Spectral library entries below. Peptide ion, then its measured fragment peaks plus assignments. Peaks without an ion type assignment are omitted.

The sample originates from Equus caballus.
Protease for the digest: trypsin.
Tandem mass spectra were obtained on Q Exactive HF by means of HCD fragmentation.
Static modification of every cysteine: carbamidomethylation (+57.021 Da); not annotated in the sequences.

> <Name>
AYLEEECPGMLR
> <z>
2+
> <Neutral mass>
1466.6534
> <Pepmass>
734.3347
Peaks
(175.12,104) = y1
(207.11,746) = a2
(215.14,142) = internal LE-CO
(235.11,861) = b2
(241.08,41) = internal EE-H2O
(243.13,272) = internal LE
(249.16,77) = internal YL-CO
(259.09,64) = internal EE
(277.16,50) = internal YL
(288.20,84) = y2
(348.19,226) = b3
(372.18,86) = internal LEE
(476.27,48) = y4
(477.23,59) = b4
(556.29,51) = y5-NH3
(573.32,716) = y5
(862.39,589) = y7
(973.43,80) = y8-H2O
(991.43,860) = y8
(1102.47,143) = y9-H2O
(1120.48,1000) = y9
(1233.56,469) = y10
Confidence: almost certain

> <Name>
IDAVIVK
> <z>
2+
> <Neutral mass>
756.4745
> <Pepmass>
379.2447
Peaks
(84.08,28) = immonium K-NH3
(86.10,1000) = immonium L/I
(129.10,51) = y1-H2O
(130.09,45) = y1-NH3
(147.11,106) = y1
(171.11,29) = internal AV
(201.12,201) = a2
(229.12,172) = b2
(246.18,145) = y2
(284.20,99) = internal AVI
(286.14,115) = internal DAV
(359.27,26) = y3
(371.23,45) = a4
(381.21,12) = b4-H2O
(383.27,19) = internal AVIV
(399.22,109) = b4
(529.37,329) = y5
(626.39,34) = y6-H2O
(644.40,471) = y6
Confidence: highly likely

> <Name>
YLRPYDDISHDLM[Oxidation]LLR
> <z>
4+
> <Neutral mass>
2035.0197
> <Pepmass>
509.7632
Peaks
(175.12,436) = y1
(249.16,698) = a2
(401.29,276) = y3
(425.25,468) = y7-CH4SO++
(457.25,330) = y7++
(468.77,286) = y8-CH4SO++
(500.77,486) = y8++
(501.27,524) = y8++ iso1
(587.30,537) = y14+++
(597.41,285) = y5-CH4SO
(614.82,229) = y10++
(624.99,1000) = y15+++
(661.41,289) = y5
(712.44,667) = y6-CH4SO
(776.44,405) = y6
(923.43,287) = b7
Confidence: almost certain